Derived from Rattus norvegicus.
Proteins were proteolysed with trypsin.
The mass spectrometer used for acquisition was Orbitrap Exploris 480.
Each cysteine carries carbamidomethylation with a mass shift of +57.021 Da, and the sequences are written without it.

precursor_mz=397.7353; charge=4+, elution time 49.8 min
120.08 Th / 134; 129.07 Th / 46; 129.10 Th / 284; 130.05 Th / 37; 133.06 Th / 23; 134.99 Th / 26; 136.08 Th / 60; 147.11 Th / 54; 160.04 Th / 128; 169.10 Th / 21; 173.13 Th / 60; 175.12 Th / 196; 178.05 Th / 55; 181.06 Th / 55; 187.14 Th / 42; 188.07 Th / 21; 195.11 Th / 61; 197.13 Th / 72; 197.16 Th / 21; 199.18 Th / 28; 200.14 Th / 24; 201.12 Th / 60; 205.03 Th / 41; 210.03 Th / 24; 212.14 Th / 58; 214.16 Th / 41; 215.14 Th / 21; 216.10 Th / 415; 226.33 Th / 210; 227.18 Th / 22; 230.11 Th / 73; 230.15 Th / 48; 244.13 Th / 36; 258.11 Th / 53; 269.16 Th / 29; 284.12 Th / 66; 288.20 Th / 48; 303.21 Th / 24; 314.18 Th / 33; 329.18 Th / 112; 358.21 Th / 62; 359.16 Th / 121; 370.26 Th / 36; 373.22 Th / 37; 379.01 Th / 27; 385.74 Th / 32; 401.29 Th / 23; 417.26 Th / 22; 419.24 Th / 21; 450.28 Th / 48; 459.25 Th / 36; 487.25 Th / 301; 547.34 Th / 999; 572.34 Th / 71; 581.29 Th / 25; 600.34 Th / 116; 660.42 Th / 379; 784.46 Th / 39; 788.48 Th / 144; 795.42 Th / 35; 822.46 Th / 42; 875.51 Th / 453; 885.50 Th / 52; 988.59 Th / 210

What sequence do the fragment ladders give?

Precursor at m/z 397.7353 and 4+, hence neutral mass 1586.912 Da.

y series, C-terminal end first, starting from the mass of water plus a proton (19.018):
y1 175.12: +156.10 = R
y2 303.21: +128.09 = K
y3 450.28: +147.07 = F
y4 547.34: +97.06 = P
y5 660.42: +113.08 = L/I
y6 788.48: +128.06 = Q
y7 875.51: +87.03 = S
y8 988.59: +113.08 = L/I
Subtracting the last y ion from MH+: 599.33 = unidentified residues

b series, read from the N-terminus, beginning at a proton (1.007):
b2 230.15: +229.14 = a mass that would fit K + T
b3 358.21: +128.06 = Q
b4 487.25: +129.04 = E
b5 600.34: +113.09 = L/I

Putting the steps together: <gap 229.14>QELLSQLPFKR. This is not a full sequence. I and L are not distinguished.

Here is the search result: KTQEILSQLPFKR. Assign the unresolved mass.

229.14 Da is KT, whose residues add up to 229.143.
The peptide's calculated mass is 1586.914 Da.

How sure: confident
Annotated peaks:
m/z 120.08: imm F
m/z 173.13: internal LS-CO
m/z 175.12: y1
m/z 199.18: internal IL-CO
m/z 201.12: internal LS
m/z 212.14: b2-H2O
m/z 216.10: internal SQ
m/z 227.18: internal IL
m/z 230.11: internal TQ
m/z 230.15: b2
m/z 244.13: b4++
m/z 258.11: internal QE
m/z 303.21: y2
m/z 329.18: internal LSQ
m/z 358.21: b3
m/z 359.16: internal TQE
m/z 373.22: internal PFK
m/z 450.28: y3
m/z 459.25: a4
m/z 487.25: b4
m/z 547.34: y4
m/z 572.34: a5
m/z 600.34: b5
m/z 660.42: y5
m/z 788.48: y6
m/z 875.51: y7
m/z 988.59: y8